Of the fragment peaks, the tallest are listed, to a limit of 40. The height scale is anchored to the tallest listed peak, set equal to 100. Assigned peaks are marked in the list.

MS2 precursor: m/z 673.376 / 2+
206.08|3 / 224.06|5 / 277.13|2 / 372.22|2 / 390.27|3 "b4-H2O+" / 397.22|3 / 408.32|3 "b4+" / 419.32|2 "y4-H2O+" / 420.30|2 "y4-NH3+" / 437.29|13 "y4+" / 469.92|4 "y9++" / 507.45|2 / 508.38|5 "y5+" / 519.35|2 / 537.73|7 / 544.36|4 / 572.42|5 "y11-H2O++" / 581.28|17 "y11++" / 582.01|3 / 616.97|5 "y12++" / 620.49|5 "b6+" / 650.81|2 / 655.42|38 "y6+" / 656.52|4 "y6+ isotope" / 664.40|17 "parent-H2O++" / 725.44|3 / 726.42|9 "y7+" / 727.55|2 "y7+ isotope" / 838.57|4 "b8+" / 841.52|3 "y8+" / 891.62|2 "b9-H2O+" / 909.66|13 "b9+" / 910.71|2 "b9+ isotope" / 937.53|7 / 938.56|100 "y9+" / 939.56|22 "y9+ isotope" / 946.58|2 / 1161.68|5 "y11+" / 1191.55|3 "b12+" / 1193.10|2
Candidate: LASK(+8)PDAFAPNAK(+8) (confidence 99%)
Formula: C48[13C]12H96N12[15N]4O18 | Explained intensity: 86% | From protein: Acetolactate synthase (ilvB, A0A0H3K9N7) | Location: 315-327 | Protein's organism: Staphylococcus aureus | Precursor neutral mass: 1344.737 Da | Order not fixed by the main ion series: S3-K4, P10-A12

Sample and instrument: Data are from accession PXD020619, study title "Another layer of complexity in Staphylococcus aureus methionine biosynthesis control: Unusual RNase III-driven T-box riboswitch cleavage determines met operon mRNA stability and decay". The sample is from Staphylococcus aureus subsp. aureus str. Newman. Experimental condition: strain: Newman; material: cells; medium: chemically defined medium without methionine; treatment: methionine addition after methionine deprivation; dose: 10 mM methionine. The peptides result from digestion with trypsin. Fragment masses are of low resolution, good to about 0.5 m/z.